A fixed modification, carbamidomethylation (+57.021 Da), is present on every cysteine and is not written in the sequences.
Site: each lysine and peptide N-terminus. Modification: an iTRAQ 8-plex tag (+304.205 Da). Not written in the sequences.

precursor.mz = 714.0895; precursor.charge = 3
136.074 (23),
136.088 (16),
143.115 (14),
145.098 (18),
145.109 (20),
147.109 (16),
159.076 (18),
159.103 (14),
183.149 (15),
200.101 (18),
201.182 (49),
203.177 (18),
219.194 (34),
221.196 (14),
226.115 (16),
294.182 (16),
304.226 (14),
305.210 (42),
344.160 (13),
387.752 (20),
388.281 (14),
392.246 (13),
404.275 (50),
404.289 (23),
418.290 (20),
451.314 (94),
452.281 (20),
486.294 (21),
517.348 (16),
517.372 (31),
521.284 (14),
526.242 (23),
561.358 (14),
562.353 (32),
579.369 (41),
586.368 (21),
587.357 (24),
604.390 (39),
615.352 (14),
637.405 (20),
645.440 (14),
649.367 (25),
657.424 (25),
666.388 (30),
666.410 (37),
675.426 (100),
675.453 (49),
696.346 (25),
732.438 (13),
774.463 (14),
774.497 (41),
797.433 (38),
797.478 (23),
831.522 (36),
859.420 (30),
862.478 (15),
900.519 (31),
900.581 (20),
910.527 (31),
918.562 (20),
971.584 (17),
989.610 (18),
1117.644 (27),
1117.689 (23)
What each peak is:
  451.314 y1
  579.369 y2
  666.410 y3
  797.433 y4
  910.527 y5
  404.275 b1
  517.372 b2
  604.390 b3
  675.426 b4
  774.497 b5
  831.522 b6
  918.562 b7
  989.610 b8
  1117.644 b9
  561.358 y2-H2O
  562.353 y2-NH3
  649.367 y3-NH3
  657.424 b4-H2O
  971.584 b8-H2O
  305.210 intact tag
Possible identities: {"VLSAVGSAQLLMSQK": 0.99}
Molecular formula: C80[13C]14H166N24[15N]2O27S
Calculated mass: 2139.2547 Da
Mass error: -3.7 ppm
Taxon: Felis catus
Measured neutral mass: 2139.247 Da
Order taken from the database: none

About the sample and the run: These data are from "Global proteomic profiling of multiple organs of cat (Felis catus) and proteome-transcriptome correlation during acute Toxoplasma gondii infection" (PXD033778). The biological material was derived from Felis catus. Experimental condition: time: 7 days post-infection. The digest was prepared with trypsin. The instrument used was TripleTOF 5600.